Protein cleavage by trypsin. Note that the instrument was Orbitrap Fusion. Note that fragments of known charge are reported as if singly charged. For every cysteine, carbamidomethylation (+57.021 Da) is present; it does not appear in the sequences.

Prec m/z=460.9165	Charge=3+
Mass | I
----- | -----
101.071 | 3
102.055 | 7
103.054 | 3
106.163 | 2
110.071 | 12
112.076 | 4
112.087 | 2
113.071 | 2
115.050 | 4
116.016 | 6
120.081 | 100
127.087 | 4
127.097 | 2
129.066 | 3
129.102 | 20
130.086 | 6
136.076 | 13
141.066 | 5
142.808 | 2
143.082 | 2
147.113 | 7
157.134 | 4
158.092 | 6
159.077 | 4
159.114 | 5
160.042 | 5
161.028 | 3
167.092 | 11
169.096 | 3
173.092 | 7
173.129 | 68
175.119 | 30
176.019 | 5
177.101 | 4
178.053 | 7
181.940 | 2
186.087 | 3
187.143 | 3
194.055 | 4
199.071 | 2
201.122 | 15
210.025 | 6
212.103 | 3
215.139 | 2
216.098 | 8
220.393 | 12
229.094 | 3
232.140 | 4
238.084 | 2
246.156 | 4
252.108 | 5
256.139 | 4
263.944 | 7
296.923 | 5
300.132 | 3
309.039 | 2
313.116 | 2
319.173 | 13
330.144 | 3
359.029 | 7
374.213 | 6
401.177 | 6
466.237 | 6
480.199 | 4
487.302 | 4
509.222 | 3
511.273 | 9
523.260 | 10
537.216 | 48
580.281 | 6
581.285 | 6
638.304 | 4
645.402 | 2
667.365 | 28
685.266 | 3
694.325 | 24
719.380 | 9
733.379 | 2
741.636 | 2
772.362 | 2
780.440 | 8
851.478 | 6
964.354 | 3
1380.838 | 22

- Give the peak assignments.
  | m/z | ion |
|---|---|
| 175.12 | y1 +R |
| 246.16 | y2 +A |
| 374.21 | y3 +Q |
| 511.27 | y4 +H |
| 256.14 | y4++ |
| 667.37 | y6 +GV |
| 780.44 | y7 +I |
| 851.48 | y8 +A |
| 201.12 | b2 +SL |
| 158.09 | y1-NH3 |
| 173.13 | a2 |
| 401.18 | int. TNNA |
| 101.07 | immonium Q |
| 110.07 | immonium H |
| 112.09 | immonium R-NH3 |

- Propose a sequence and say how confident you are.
  1. SLTNNAIGVHQAR: near certain, 99%

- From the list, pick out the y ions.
  y1, y2, y3, y4, y6, y7 and y8.

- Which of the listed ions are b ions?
  b2.

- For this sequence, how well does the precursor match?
  We calculate m/z 460.9163, so the error is +0.5 ppm.

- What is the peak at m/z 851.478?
  m/z: 851.478 | Ion: y8 | Description: the last 8 residues (AIGVHQAR), charge 1+